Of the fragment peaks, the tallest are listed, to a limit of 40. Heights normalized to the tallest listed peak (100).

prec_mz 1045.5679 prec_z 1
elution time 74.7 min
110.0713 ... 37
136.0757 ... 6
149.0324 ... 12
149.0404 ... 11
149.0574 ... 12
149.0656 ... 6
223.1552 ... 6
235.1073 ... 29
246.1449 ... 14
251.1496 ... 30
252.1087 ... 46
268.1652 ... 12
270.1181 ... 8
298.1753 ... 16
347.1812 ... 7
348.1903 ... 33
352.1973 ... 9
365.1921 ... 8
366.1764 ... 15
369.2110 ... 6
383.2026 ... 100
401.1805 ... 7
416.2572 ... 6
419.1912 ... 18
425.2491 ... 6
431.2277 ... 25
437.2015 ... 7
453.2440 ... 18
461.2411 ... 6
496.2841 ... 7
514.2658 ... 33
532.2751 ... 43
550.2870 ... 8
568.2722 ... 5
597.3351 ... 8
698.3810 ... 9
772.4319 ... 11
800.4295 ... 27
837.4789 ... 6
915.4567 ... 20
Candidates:
#1 YAITTLHNL (prob. 99%)
Error: +0.2 ppm
Explained intensity: 68%
Stretches of unproven order: Y1-A2, N8-L9
Fragment annotation:
H immonium 110.0713
Y immonium 136.0757
int(LH-28) 223.1552
b2 235.1073
y2 246.1449
int(LH) 251.1496
int(HN) 252.1087
b3 348.1903
int(TLH) 352.1973
y3-18 365.1921
y3 383.2026
b4-18 431.2277
int(TTLH) 453.2440
y4 496.2841
b5-18 532.2751
b5 550.2870
y5 597.3351
y6 698.3810
a7 772.4319
b7 800.4295

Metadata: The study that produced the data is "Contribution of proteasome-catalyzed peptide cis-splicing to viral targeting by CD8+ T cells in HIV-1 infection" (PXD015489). Organism of origin: Homo sapiens. A protease was not used on the sample before the peptides were measured. Mass spectrometer: Orbitrap Fusion Lumos.